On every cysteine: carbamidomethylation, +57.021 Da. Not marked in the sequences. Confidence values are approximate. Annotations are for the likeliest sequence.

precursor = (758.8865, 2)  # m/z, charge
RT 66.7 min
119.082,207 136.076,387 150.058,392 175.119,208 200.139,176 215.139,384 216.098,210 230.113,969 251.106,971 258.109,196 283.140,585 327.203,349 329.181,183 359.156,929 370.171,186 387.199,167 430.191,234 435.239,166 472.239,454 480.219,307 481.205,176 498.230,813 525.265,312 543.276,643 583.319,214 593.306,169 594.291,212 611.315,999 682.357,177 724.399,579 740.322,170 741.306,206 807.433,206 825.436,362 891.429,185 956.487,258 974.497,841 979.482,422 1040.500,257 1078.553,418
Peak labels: {"150.058": "y1", "251.106": "y2", "974.497": "y9", "230.113": "b2", "359.156": "b3", "472.239": "b4", "543.276": "b5", "1040.500": "b10", "956.487": "y9-H2O", "525.265": "b5-H2O", "283.140": "internal-PGQ", "329.181": "internal-SQI", "370.171": "internal-PGQS", "498.230": "internal-PGQSQ", "611.315": "internal-PGQSQI"}
Call: TQELAPGQSQILTM (99%)
PTMs: none | Elemental formula: C64H109N17O23S | Monoisotopic mass: 1515.7603 Da | Error: -1.2 ppm | Source protein: Exo-1,4-beta glucosidase (PBR_0352, D8DY03) | Precursor neutral mass: 1515.758 Da | Order not fixed by the main ion series: T1-Q2, P6-Q10

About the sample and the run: The sample was sourced from Segatella baroniae B14. Protein extraction, SDS-PAGE, in-gel tryptic digest, STAGE tips; nano-LC (C18, 110 min gradient) on Q Exactive HF-X, label-free quantification with MaxQuant. Experimental condition: strain: B14; material: cells; medium: M2-B. The peptides result from digestion with trypsin. The spectra were recorded with HCD fragmentation.